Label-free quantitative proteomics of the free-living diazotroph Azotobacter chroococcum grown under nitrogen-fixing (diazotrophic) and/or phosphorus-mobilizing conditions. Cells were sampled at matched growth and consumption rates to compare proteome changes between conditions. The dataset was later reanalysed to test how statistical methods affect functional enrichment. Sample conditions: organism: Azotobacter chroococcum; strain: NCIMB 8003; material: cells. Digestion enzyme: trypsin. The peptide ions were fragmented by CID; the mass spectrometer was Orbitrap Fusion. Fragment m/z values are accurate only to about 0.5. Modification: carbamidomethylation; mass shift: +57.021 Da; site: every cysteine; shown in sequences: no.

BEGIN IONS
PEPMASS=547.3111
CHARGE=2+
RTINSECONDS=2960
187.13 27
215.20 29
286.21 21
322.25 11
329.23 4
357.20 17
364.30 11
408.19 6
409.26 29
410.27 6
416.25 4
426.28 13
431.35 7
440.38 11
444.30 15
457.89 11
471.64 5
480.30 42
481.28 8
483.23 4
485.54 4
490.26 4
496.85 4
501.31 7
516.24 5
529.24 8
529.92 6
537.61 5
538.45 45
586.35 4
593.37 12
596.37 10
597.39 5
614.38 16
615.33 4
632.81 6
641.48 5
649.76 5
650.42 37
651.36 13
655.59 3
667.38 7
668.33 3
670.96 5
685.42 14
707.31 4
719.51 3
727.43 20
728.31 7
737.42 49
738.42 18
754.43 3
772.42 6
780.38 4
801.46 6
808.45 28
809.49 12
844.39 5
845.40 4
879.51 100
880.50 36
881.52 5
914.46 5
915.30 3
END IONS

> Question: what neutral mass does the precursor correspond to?
From (m/z − 1.00728) × 2 we get 1092.608 Da.

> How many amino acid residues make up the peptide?
It has 11 residues.

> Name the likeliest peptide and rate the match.
TLAASGIASFR - 99%

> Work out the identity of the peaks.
[(322.25, "y2"), (409.26, "y3"), (480.30, "y4"), (593.37, "y5"), (650.42, "y6"), (737.42, "y7"), (808.45, "y8"), (879.51, "y9"), (440.38, "y9++"), (496.85, "y10++"), (215.20, "b2"), (286.21, "b3"), (357.20, "b4"), (444.30, "b5"), (501.31, "b6"), (614.38, "b7"), (685.42, "b8"), (772.42, "b9"), (719.51, "y7-H2O"), (426.28, "b5-H2O"), (483.23, "b6-H2O"), (596.37, "b7-H2O"), (667.38, "b8-H2O"), (754.43, "b9-H2O"), (187.13, "a2"), (329.23, "a4"), (416.25, "a5"), (586.35, "a7"), (538.45, "parent-H2O++"), (410.27, "y3 iso1"), (481.28, "y4 iso1"), (597.39, "b7-H2O iso1"), (615.33, "b7 iso1"), (651.36, "y6 iso1"), (668.33, "b8-H2O iso1"), (738.42, "y7 iso1"), (809.49, "y8 iso1"), (880.50, "y9 iso1")]

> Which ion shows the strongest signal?
The peak at m/z 879.51 is assigned to y9, which represents the last 9 residues (AASGIASFR), charge 1+.

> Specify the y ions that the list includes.
y2, y3, y4, y5, y6, y7, y8, y9 and y10.

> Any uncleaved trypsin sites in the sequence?
No missed cleavages.

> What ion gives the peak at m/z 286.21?
The m/z 286.21 peak is b3, meaning the first 3 residues (TLA), charge 1+.